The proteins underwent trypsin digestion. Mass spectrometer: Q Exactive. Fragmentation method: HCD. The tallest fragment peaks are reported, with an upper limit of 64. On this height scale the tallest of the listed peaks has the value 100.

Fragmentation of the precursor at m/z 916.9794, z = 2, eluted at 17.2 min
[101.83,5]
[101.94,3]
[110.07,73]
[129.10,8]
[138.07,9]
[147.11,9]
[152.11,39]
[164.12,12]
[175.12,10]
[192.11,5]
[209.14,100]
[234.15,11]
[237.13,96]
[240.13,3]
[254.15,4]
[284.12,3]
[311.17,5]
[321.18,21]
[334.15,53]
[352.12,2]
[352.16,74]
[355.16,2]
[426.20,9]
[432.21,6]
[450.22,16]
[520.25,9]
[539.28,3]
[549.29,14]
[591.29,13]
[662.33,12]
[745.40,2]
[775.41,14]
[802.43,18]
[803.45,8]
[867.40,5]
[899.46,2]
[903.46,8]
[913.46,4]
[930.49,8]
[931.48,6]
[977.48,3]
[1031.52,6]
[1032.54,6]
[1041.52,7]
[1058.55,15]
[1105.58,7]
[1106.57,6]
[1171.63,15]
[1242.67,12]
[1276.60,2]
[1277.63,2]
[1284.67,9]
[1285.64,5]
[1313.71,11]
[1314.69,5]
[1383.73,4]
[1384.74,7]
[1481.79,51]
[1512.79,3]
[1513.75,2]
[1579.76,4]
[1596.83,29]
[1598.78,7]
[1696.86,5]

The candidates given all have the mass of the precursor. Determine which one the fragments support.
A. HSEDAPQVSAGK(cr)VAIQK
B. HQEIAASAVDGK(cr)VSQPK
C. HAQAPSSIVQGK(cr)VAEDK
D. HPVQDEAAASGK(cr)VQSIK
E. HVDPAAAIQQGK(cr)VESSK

Selected: E, HVDPAAAIQQGK(cr)VESSK. In terms of matched b and y ions, the counts are 1 for A, 1 for B, 1 for C, 1 for D and 26 for E.

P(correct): 99%
Fragment ions: 110.07 (Imm-H) | 129.10 (y1-H2O) | 147.11 (y1) | 209.14 (a2) | 234.15 (y2) | 237.13 (b2) | 240.13 (int(PAA)) | 254.15 (int(GK(cr))) | 284.12 (int(DPA)) | 311.17 (int(PAAA)) | 321.18 (y3) | 334.15 (b3-H2O) | 352.16 (b3) | 355.16 (int(DPAA)) | 432.21 (y4-H2O) | 450.22 (y4) | 520.25 (b5) | 549.29 (y5) | 591.29 (b6) | 662.33 (b7) | 745.40 (y6) | 775.41 (b8) | 802.43 (y7) | 903.46 (b9) | 913.46 (y8-NH3) | 930.49 (y8) | 1031.52 (b10) | 1041.52 (y9-NH3) | 1058.55 (y9) | 1171.63 (y10) | 1242.67 (y11) | 1284.67 (b12) | 1313.71 (y12) | 1383.73 (b13) | 1384.74 (y13) | 1481.79 (y14) | 1512.79 (b14) | 1596.83 (y15)